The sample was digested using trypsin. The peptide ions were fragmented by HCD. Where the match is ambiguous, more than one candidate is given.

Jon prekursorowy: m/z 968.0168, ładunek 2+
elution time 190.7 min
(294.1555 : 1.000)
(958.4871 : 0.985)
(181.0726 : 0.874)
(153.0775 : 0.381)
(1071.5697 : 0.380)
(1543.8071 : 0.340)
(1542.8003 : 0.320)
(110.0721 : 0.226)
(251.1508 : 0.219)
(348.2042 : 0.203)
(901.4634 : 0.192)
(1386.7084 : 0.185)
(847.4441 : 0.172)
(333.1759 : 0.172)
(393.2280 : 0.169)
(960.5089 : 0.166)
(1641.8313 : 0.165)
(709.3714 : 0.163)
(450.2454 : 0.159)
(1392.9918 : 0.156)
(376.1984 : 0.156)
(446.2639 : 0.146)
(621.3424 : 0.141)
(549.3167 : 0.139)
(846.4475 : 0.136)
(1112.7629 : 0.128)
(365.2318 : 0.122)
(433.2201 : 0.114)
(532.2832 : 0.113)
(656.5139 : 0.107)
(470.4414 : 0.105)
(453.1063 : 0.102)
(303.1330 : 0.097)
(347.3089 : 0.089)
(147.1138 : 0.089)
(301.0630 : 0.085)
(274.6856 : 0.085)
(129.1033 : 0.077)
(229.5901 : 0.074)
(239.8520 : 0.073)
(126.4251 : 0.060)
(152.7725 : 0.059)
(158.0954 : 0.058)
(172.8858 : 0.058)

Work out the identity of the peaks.
147.1138 is y1, 333.1759 is y3, 446.2639 is y4, 901.4634 is y8, 958.4871 is y9, 1071.5697 is y10, 1386.7084 is y13, 1542.8003 is y15, 181.0726 is b1, 294.1555 is b2, 393.2280 is b3, 450.2454 is b4, 549.3167 is b5, 129.1033 is y1-H2O, 846.4475 is b8-H2O, 153.0775 is a1, 365.2318 is a3, 110.0721 is imm(H), 1543.8071 is y15 iso1

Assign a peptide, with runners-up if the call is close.
[Carbamyl]-HLVGVDSLIGPETQIGEK
Confidence: very high, 99%